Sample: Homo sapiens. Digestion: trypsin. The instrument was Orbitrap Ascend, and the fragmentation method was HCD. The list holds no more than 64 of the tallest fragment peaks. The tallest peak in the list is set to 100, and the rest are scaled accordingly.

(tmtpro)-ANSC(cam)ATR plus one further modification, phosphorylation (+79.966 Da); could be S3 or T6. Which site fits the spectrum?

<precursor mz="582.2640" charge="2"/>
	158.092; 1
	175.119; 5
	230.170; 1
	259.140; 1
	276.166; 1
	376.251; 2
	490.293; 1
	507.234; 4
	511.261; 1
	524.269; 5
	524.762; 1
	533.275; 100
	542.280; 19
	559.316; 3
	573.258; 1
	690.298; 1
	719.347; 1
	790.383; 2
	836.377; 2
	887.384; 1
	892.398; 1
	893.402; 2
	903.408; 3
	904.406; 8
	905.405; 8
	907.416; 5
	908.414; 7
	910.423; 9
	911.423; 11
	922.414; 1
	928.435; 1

There is a fit between y2+ at 276.166 and y4+ at 507.234 and S3, and none between y2+ at 276.166 and y4+ at 507.234 and T6. (tmtpro)-ANS(ph)C(cam)ATR, with S3 as the site.

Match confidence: 99%
Peak annotations:
| m/z | ion |
|---|---|
| 158.092 | y1-NH3+ |
| 175.119 | y1+ |
| 259.140 | y2-NH3+ |
| 276.166 | y2+ |
| 376.251 | b1+ |
| 490.293 | b2+ |
| 507.234 | y4+ |
| 533.275 | precursor-H3PO4++ |
| 559.316 | b3-H3PO4+ |
| 573.258 | precursor-H2O++ |
| 690.298 | y6-H3PO4+ |
| 719.347 | b4-H3PO4+ |
| 790.383 | b5-H3PO4+ |